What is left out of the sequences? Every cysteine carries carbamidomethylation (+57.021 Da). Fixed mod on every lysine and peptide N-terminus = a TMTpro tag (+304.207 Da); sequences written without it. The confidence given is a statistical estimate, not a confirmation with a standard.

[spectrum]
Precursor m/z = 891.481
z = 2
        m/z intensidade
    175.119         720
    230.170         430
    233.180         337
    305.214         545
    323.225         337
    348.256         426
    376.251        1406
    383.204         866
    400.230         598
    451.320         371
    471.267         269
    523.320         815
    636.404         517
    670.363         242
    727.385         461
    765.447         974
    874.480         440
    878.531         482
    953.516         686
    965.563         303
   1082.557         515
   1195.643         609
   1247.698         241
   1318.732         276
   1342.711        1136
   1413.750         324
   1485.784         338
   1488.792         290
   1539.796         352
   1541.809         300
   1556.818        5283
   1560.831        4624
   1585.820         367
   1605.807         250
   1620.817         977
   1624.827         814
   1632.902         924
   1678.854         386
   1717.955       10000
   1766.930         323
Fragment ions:
mz,ion
175.119,y1
400.230,y3
471.267,y4
670.363,y6
376.251,b1
523.320,b2
636.404,b3
765.447,b4
878.531,b5
965.563,b6
383.204,y3-NH3
953.516,y9-CH4SO
1082.557,y10-CH4SO
1195.643,y11-CH4SO
1342.711,y12-CH4SO
1247.698,b9-CH4SO
1318.732,b10-CH4SO
348.256,a1
305.214,cleaved tag
Putative peptide: AFLELSM[+15.9949]QAAPQR
ID confidence: very high
Calculated monoisotopic mass: 1780.9466 Da; Share of listed intensity explained: 29%; Bond coverage: 10 of 12; Protein: Phosphoacetylglucosamine mutase (PGM3, A0A9F5IP05); Location: 190-202; Protein's organism: Python bivittatus

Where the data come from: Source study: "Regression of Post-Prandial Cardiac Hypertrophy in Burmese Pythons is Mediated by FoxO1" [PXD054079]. Source organism: Python bivittatus. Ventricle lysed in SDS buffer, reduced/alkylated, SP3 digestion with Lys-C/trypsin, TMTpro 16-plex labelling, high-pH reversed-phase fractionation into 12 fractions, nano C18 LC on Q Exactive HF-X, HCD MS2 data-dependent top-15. Conditions of this sample: material: heart ventricle tissue; mixed: pooled feeding timepoints (TMT multiplex). Protease: trypsin. MS/MS acquired on Q Exactive HF-X. Fragment m/z values are singly charged equivalents where a charge could be assigned, and as recorded otherwise.